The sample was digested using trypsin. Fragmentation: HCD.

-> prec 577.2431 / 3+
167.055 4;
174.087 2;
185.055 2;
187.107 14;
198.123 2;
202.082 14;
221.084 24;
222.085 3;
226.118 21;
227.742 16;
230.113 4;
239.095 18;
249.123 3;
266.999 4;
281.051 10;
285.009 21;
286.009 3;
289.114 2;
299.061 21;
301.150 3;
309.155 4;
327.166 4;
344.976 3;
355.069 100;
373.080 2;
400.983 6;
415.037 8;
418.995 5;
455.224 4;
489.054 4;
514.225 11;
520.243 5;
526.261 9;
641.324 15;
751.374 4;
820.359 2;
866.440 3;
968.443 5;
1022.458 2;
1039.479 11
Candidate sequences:
1) FEEAATTC(+57.02)C(+57.02)EQQQK: uncertain, 60%
Measured neutral mass: 1728.707 Da
Labelled peaks:
820.36,y6
249.12,a2
Further peaks fit a co-eluting peptide: NSSPQPQTQAP, 2+, precursor 577.78. Ions: y2 187.11, b2 202.08, b3 289.11, b5 514.23, y6 641.32, y8 866.44, b9 968.44, b10 1039.48